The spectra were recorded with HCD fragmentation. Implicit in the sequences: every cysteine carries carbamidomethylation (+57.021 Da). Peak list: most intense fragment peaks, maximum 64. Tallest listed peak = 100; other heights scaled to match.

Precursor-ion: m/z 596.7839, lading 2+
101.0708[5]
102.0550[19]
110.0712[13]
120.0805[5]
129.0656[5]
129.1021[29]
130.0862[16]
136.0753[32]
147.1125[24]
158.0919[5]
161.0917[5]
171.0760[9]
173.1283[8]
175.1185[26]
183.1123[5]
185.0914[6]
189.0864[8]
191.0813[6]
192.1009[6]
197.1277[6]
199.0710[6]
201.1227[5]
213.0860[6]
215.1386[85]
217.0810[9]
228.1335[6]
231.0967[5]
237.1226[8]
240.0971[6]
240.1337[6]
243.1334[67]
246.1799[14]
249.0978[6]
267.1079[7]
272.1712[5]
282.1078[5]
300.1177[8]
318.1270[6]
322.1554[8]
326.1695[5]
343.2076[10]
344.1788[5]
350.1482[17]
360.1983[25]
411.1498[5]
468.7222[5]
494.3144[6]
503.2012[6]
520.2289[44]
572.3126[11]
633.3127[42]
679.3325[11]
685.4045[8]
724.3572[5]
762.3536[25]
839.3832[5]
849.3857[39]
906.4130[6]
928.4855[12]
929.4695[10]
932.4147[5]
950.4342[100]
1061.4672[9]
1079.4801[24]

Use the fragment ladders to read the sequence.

The neutral mass of the precursor (m/z 596.7839, 2+) is 1191.553 Da.

y series, reading in from the C-terminus, initial value water plus a proton (19.018):
y1 175.1185: +156.1007 = R
y ion 360.1983: +185.0798 = perhaps A + N, or G + Q (order unknown)
y ion 520.2289: +160.0306 = C(+57.02)
y ion 633.3127: +113.0838 = L/I
y ion 762.3536: +129.0409 = E
y ion 849.3857: +87.0321 = S
y ion 950.4342: +101.0485 = T
y ion 1079.4801: +129.0459 = E
Last y ion to whole peptide (MH+): 113.08 = L/I

In the b series, reading runs from the N-terminus and begins at a proton (1.007):
b2 243.1334: +242.1261 = perhaps E + L/I, or K + N (order unknown)
b3 344.1788: +101.0454 = T

So far the sequence reads LETSELC(185.0798 Da)R, with masses in place of the unread parts. L = Leu or Ile.

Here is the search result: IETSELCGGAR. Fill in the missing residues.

GGA weighs 185.080, for the gap of 185.0798.
Total: 1191.555 Da calculated, 1191.553 Da from the precursor.

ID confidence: confident, 99%
Peaks accounted for: {"175.1185": "y1", "360.1983": "y4", "520.2289": "y5", "633.3127": "y6", "762.3536": "y7", "849.3857": "y8", "950.4342": "y9", "1079.4801": "y10", "243.1334": "b2", "344.1788": "b3", "158.0919": "y1-NH3", "503.2012": "y5-NH3", "932.4147": "y9-H2O", "1061.4672": "y10-H2O", "326.1695": "b3-H2O", "215.1386": "a2", "101.0708": "internal GA-CO", "129.0656": "internal GA", "161.0917": "internal TS-CO", "171.0760": "internal TS-H2O", "189.0864": "internal TS", "199.0710": "internal SE-H2O", "213.0860": "internal ET-H2O", "217.0810": "internal SE", "231.0967": "internal ET", "300.1177": "internal ETS-H2O", "318.1270": "internal ETS", "102.0550": "E immonium"}